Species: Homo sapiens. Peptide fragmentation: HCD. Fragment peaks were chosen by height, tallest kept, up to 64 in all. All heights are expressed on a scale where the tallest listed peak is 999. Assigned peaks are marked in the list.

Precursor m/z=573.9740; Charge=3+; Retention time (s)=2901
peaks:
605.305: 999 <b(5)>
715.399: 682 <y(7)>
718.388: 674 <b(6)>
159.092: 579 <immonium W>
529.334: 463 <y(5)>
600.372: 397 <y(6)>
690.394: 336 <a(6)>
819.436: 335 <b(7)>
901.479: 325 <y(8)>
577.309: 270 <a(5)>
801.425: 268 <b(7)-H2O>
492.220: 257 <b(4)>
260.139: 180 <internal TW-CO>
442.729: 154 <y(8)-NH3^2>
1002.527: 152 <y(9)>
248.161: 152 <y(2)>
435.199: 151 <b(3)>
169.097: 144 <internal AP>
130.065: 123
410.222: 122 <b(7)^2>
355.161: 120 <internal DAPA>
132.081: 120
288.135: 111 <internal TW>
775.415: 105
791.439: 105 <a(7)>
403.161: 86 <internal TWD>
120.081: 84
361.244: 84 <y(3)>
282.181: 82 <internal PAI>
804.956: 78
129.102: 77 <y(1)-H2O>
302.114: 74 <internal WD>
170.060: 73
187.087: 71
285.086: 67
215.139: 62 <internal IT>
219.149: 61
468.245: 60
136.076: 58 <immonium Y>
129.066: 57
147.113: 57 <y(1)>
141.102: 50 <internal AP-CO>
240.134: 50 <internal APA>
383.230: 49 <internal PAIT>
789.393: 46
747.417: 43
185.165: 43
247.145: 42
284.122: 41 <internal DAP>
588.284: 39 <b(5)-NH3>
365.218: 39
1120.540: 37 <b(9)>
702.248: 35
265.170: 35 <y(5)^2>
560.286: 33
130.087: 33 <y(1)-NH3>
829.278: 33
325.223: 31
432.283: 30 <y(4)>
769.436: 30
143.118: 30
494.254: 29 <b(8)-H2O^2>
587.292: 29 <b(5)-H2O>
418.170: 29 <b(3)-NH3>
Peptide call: RYDGLITWDAPAITK
Estimated probability: 99%
Mods: none
Calculated mass: 1718.8992 Da
Precursor error: +0.6 ppm
Share of listed intensity explained: 86%
Cleavages seen: 12 of 14
Protein: Neuronal acetylcholine receptor subunit alpha-9 (CHRNA9, Q9UGM1)